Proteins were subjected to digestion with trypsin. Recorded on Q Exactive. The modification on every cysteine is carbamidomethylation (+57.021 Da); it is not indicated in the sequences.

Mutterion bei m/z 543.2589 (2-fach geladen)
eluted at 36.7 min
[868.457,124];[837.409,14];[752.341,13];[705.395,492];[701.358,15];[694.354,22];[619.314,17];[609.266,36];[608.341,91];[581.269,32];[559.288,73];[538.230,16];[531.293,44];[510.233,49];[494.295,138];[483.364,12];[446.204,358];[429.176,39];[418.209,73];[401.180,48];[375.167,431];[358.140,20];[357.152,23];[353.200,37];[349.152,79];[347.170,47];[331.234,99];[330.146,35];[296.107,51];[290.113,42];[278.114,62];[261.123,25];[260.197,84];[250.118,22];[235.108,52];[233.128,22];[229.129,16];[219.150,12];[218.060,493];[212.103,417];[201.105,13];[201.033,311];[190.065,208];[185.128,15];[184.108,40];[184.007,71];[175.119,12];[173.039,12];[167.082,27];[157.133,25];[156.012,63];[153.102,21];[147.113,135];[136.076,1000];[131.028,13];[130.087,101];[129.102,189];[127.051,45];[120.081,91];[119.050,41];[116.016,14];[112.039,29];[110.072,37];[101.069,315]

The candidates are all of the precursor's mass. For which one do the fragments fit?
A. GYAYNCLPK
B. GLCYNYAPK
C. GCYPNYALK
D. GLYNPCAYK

Answer: C
How many b and y ions match? 1 for A, 1 for B, 9 for C and 2 for D.

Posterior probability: 99%
Peak assignments:
136.08  immonium Y
218.06  b2
705.40  y6
375.17  YPN internal
212.10  PN internal
446.20  PNYA internal
190.07  a2
129.10  y1-H2O
494.30  y4
147.11  y1
868.46  y7
130.09  y1-NH3
331.23  y3
608.34  y5
260.20  y2
349.15  NYA internal
559.29  PNYAL internal
278.11  NY internal
235.11  YA internal
184.11  PN-CO internal
353.20  y6++
157.13  AL-CO internal
261.12  YP internal
250.12  NY-CO internal
233.13  YP-CO internal
538.23  YPNY internal
185.13  AL internal